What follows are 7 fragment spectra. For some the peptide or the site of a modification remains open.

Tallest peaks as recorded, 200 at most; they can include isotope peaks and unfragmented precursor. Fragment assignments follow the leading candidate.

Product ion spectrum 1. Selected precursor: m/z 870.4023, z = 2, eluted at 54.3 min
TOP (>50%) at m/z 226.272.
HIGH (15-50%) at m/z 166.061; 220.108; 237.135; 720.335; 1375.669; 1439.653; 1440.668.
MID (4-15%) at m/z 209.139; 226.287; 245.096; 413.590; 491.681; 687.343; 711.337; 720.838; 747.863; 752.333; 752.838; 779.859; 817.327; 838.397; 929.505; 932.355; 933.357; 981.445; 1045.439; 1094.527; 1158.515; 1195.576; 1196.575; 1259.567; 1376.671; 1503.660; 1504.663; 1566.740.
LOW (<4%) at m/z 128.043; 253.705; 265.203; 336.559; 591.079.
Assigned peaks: 237.135 [b2]; 1439.653 [y12-CH4SO]; 1440.668 [y12-CH4SO isotope]; 720.335 [y12-CH4SO^2+]; 720.838 [y12-CH4SO^2+ isotope]; 1045.439 [y8]; 1503.660 [y12]; 1504.663 [y12 isotope]; 209.139 [a2]; 932.355 [y7]; 752.333 [y12^2+]; 1158.515 [y9]; 817.327 [y6]; 1259.567 [y10]; 1195.576 [y10-CH4SO]; 1196.575 [y10-CH4SO isotope]; 1094.527 [y9-CH4SO]; 838.397 [prec-CH4SO^2+]; 933.357 [y7 isotope]; 752.838 [y12^2+ isotope]; 981.445 [y8-CH4SO]
Peptide call: VHPM(+15.99)TLLDAM(+15.99)C(+57.02)TYR (probable, 90%)
Mods: oxidation on M4, oxidation on M10 and carbamidomethylation on C11
Formula: C73H118N20O23S3
Calculated monoisotopic mass: 1738.7841 Da

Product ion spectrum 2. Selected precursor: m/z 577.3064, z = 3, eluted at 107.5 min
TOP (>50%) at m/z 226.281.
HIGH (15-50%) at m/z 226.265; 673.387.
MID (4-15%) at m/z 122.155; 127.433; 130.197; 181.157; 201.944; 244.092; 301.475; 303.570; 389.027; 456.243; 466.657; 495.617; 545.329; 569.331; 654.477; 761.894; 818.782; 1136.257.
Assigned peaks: 673.387 [y6]; 545.329 [y5]; 569.331 [b5]
Peptide call: LLDQVVEEMQGDLIK (uncertain, 60%); else something unlisted (uncertain, 40%)

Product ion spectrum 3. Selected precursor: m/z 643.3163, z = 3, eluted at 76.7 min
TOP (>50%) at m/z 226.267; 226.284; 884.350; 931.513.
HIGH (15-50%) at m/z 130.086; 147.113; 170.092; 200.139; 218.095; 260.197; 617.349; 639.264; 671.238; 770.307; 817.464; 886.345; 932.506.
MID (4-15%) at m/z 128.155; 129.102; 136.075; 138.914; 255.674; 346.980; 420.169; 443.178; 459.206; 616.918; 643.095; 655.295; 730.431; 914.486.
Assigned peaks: 884.350 [b7]; 931.513 [y8]; 817.464 [y7]; 770.307 [b6]; 147.113 [y1]; 617.349 [y5]; 218.095 [a2]; 671.238 [b5]; 260.197 [y2]; 130.086 [y1-NH3]; 914.486 [y8-NH3]; 730.431 [y6]; 459.206 [internal-SLEE]; 129.102 [y1-H2O]
Peptide call: NMC(+57.02)HQVNINSLEEVIK (secure, 99%)
Mods: carbamidomethylation on C3
Formula: C80H134N24O27S2
Calculated monoisotopic mass: 1926.9292 Da

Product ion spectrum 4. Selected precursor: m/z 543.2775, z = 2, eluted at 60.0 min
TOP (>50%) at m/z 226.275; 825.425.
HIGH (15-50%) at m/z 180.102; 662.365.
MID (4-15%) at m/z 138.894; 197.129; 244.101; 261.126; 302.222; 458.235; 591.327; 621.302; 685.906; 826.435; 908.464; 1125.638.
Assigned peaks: 825.425 [y7]; 662.365 [y6]; 826.435 [y7 isotope]; 908.464 [y8-CH4SO]; 261.126 [b2]; 591.327 [y5]; 197.129 [b2-CH4SO]
Peptide call: IM(+15.99)YAMTAIR (probable, 90%)
Mods: oxidation on M2
Formula: C47H80N12O13S2
Calculated monoisotopic mass: 1084.5409 Da

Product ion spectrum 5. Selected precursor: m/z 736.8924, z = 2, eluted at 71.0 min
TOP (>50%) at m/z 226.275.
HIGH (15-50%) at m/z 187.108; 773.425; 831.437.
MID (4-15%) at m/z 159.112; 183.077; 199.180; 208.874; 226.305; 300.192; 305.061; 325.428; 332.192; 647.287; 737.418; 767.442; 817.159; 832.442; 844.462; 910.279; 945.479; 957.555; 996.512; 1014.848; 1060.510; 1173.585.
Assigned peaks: 187.108 [b2]; 831.437 [y8]; 300.192 [b3]; 159.112 [a2]; 767.442 [y8-CH4SO]; 1173.585 [y11]; 1060.510 [y10]; 332.192 [y3]; 832.442 [y8 isotope]; 945.479 [y9]; 996.512 [y10-CH4SO]
Peptide call: SVLLDNPM(+15.99)AALNAK (probable, 90%)
Mods: oxidation on M8
Formula: C63H109N17O21S
Calculated monoisotopic mass: 1471.7705 Da

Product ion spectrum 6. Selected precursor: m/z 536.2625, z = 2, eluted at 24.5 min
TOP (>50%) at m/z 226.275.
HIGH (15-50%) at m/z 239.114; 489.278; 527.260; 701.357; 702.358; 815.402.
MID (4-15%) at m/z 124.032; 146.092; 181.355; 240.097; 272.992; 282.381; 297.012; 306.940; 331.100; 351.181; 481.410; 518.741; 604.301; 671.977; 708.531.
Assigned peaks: 701.357 [y7]; 815.402 [y8]; 489.278 [y5]; 527.260 [prec-H2O^2+]; 239.114 [b2-H2O]; 702.358 [y7 isotope]; 240.097 [b2-NH3]; 351.181 [y7^2+]; 604.301 [y6]
Peptide call: QQNPDGGSLR (probable, 90%)
Mods: none
Formula: C42H70N16O17
Calculated monoisotopic mass: 1070.5105 Da

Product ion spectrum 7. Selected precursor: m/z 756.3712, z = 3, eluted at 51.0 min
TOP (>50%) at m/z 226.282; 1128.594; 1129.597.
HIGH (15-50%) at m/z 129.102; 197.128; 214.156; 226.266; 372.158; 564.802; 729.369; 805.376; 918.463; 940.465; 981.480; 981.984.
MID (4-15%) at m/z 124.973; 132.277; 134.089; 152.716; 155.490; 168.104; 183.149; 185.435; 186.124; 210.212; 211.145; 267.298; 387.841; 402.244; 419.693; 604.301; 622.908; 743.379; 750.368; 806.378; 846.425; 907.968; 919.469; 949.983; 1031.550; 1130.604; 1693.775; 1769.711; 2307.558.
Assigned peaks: 1128.594 [y10]; 1129.597 [y10 isotope]; 805.376 [y7]; 372.158 [b3-NH3]; 918.463 [y8]; 564.802 [y10^2+]; 214.156 [a2]; 919.469 [y8 isotope]; 1031.550 [y9]; 806.378 [y7 isotope]; 183.149 [internal-PL-CO]; 402.244 [y3]; 604.301 [y5]; 750.368 [prec-H2O^3+]; 1130.604 [y10 2nd isotope]; 211.145 [internal-PL]; 186.124 [internal-GK]
Peptide call: QLM(+15.99)STTM(+15.99)EGKPLLSNSDNLR (probable, 90%)
Mods: oxidation on M3 and oxidation on M7
Formula: C92H159N27O35S2
Calculated monoisotopic mass: 2266.0933 Da

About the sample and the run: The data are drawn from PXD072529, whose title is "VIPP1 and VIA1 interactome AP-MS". Species in the dataset: Synechocystis sp. PCC 6803 and Chlamydomonas reinhardtii. The study identifies interaction partners of the chloroplast protein VIA1 and the thylakoid remodelling factor VIPP1, using FLAG and anti-VIPP1 co-immunoprecipitation with mass spectrometry in Chlamydomonas reinhardtii under standard and high light, in wild type and via1 backgrounds, with bead-only or untagged controls. A FLAG IP of a tagged VIA1 ortholog in Synechocystis sp. PCC 6803 tests conservation. Digitonin lysis, anti-VIPP1 (Protein A Dynabeads) or anti-FLAG M2 immunoprecipitation, SDS-PAGE, in-gel reduction, alkylation and trypsin digestion; nano-LC C18 with Orbitrap Exploris 480 FAIMS DDA or Orbitrap Astral DIA. Recorded for this sample: extract: co-immunoprecipitation eluate, in-gel trypsin digest. Digestion of the proteins employed trypsin. How were the ions fragmented? By HCD.